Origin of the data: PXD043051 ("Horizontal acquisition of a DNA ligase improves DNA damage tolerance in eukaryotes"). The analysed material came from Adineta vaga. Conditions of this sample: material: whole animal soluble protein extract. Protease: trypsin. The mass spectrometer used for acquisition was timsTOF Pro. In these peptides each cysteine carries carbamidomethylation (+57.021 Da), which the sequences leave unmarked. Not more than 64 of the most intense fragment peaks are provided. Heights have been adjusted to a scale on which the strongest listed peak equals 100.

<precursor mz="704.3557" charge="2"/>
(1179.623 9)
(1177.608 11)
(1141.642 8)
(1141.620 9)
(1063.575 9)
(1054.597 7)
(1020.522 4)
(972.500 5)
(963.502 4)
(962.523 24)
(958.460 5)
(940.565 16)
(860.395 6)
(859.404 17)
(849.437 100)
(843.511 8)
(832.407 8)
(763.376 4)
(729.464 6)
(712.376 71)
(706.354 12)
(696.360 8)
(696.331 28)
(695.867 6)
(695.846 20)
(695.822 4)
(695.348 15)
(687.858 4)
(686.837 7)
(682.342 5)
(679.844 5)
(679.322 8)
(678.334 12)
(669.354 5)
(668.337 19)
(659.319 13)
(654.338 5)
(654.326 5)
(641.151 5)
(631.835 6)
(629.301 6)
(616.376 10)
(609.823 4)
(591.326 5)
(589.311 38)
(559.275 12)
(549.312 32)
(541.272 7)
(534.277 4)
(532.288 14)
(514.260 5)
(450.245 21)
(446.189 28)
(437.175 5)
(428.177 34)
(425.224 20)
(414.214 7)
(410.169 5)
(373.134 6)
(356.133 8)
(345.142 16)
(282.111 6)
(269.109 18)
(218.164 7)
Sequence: TENTIHYVQFR
Estimated confidence: 0.99
Other candidates: none
Modified residues: none
Mass error: +1.8 ppm
Share of listed intensity explained: 67%
Bonds covered: 7 of 10
Precursor neutral mass: 1406.697 Da
Order taken from the database: T1-E2, Q9-R11
What each peak is: 450.245 (y3), 549.312 (y4), 712.376 (y5), 849.437 (y6), 425.224 (y6++), 962.523 (y7), 1063.575 (y8), 532.288 (y8++), 1177.608 (y9), 589.311 (y9++), 345.142 (b3), 446.189 (b4), 559.275 (b5), 696.331 (b6), 859.404 (b7), 958.460 (b8), 832.407 (y6-NH3), 428.177 (b4-H2O), 541.272 (b5-H2O), 678.334 (b6-H2O), 668.337 (a6), 695.348 (prec-H2O++), 695.846 (prec-NH3++), 414.214 (IHY internal)